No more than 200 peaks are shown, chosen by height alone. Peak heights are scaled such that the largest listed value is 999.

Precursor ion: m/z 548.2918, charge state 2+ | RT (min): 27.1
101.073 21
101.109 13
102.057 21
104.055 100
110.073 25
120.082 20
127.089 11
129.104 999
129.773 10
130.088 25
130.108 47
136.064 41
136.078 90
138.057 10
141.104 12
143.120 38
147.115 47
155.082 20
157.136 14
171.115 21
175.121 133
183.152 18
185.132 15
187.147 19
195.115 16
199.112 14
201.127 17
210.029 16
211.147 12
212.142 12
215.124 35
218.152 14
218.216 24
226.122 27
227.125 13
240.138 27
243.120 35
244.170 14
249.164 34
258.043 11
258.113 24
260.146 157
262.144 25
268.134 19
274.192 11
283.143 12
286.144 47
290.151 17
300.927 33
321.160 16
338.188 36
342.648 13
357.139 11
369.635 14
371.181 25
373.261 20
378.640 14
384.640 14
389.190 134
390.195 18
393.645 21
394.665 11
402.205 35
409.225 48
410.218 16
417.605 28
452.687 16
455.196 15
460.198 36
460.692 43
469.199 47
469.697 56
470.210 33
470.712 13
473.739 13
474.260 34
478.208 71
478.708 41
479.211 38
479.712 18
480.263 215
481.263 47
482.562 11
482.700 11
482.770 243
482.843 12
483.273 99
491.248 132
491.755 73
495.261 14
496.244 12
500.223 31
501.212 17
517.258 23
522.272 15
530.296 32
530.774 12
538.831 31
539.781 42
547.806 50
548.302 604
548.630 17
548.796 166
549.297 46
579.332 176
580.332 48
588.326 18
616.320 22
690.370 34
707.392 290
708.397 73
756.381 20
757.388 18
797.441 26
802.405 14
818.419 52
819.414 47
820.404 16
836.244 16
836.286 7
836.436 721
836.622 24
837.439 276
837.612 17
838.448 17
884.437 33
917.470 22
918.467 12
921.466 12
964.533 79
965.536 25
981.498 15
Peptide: MKEQVAAYR [0.99]
PTMs: none
Monoisotopic mass: 1094.5543 Da
Precursor error: +13.5 ppm
Intensity explained: 47%
Bond coverage: 8 of 8
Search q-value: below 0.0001
Neutral mass: 1094.569 Da
Order taken from the database: none
Annotation: 836.44 y7, 707.39 y6, 837.44 y7 isotope, 482.77 y8++, 480.26 y4, 579.33 y5, 260.15 b2, 389.19 b3, 175.12 y1, 104.06 imm. M, 483.27 y8++ isotope, 136.08 imm. Y, 964.53 y8, 708.40 y6 isotope, 818.42 y7-H2O, 409.23 y3, 580.33 y5 isotope, 481.26 y4 isotope, 539.78 precursor-NH3++, 143.12 int VA-CO, 338.19 y2, 243.12 b2-NH3, 690.37 y6-NH3, 474.26 y8-NH3++, 500.22 b4-NH3, 371.18 b3-H2O, 965.54 y8 isotope, 258.11 int EQ, 616.32 b5, 171.12 int VA, 101.07 imm. Q, 102.06 imm. E, 588.33 a5, 390.20 b3 isotope, 838.45 y7 2nd isotope, 321.16 y2-NH3, 101.11 imm. K, 921.47 b8

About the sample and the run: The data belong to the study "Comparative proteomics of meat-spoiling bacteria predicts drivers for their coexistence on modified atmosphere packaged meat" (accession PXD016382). Conditions of this sample: material: bacterial cells; medium: meat simulation medium; time: exponential growth phase. Protease: trypsin. Which instrument and fragmentation? Q Exactive HF-X and HCD.